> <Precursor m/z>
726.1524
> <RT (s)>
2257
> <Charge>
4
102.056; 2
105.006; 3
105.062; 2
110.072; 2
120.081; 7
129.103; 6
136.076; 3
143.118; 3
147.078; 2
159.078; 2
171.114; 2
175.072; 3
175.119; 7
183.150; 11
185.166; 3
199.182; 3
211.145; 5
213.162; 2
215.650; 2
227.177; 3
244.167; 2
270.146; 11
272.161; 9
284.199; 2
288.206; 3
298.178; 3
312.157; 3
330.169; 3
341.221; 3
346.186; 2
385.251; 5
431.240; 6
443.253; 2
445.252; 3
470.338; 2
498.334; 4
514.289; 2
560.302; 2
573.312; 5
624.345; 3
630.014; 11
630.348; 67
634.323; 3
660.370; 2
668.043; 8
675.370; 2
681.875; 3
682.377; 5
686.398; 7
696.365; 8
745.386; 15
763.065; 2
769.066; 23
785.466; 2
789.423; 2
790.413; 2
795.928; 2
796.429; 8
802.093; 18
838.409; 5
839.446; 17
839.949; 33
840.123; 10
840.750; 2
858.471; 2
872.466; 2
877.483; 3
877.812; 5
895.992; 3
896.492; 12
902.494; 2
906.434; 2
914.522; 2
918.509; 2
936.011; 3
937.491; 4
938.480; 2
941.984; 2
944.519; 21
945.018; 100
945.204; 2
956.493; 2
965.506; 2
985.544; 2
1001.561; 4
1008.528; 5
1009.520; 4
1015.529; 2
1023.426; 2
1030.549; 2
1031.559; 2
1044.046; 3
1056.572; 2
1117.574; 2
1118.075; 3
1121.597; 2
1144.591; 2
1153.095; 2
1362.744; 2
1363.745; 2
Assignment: TGILLVAFGTSVEEARPALDKMGDRVR
Posterior probability: 90%
Modifications: none | Elemental formula: C126H213N37O39S | Theoretical neutral mass: 2900.5542 Da | Precursor error: +9.0 ppm | Intensity explained: 22% | Organism: Nitratidesulfovibrio vulgaris | Observed mass: 2900.580 Da
Assignments: 102.056 [E immonium] | 120.081 [F immonium] | 159.078 [b2+] | 175.119 [y1+] | 215.650 [y3++] | 244.167 [a3+] | 272.161 [b3+] | 284.199 [int(GIL)] | 385.251 [b4+] | 431.240 [y7++] | 470.338 [a5+] | 498.334 [b5+] | 696.365 [y19+++] | 745.386 [y20+++] | 769.066 [y21+++] | 802.093 [y22+++] | 877.483 [y24+++] | 877.812 [y24+++ isotope] | 956.493 [y17-NH3++] | 1015.529 [y18++] | 1044.046 [y19++] | 1117.574 [y20++] | 1118.075 [y20++ isotope] | 1144.591 [y21-NH3++] | 1153.095 [y21++] | 1363.745 [y25-NH3++]

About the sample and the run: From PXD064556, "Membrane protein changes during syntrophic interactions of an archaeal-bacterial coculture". The study covers Nitratidesulfovibrio vulgaris str. Hildenborough and Methanococcus maripaludis S2. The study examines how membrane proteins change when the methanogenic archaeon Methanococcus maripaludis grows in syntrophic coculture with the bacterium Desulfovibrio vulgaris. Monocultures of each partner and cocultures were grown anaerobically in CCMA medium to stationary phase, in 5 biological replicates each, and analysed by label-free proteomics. Experimental condition: material: whole cells; medium: CCMA medium, anaerobic, 37 °C; time: stationary phase. Protease: trypsin. The spectra come from Orbitrap Exploris 480, and fragmentation was by HCD.